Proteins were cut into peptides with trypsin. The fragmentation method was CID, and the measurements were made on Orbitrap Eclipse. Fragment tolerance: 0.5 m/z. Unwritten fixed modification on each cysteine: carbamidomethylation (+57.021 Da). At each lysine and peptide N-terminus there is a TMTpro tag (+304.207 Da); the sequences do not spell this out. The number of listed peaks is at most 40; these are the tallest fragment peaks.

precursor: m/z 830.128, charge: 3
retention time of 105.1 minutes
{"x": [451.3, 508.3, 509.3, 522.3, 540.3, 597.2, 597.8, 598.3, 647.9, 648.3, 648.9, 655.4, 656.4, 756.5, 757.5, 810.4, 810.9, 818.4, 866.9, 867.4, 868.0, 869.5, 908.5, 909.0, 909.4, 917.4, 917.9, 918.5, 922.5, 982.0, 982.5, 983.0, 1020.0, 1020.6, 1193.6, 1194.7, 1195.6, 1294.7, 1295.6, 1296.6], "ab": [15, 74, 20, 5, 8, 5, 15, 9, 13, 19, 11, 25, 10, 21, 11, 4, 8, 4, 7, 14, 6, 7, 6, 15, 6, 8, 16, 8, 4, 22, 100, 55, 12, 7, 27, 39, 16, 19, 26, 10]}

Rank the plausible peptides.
{"AGWFGVDGVTPDLLTFGK": "99%"}

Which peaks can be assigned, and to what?
451.3	y1+
508.3	y2+
509.3	y2+ isotope
597.2	b9++
598.3	y8++
647.9	b10++
655.4	y3+
656.4	y3+ isotope
756.5	y4+
757.5	y4+ isotope
810.9	b13++
867.4	b14++
869.5	y5+
908.5	b15-H2O++
917.9	b15++
922.5	b6+
982.0	b16-H2O++
982.5	y6+
1193.6	b9+
1194.7	y8+
1195.6	y8+ isotope
1294.7	b10+
1295.6	y9+
1296.6	y9+ isotope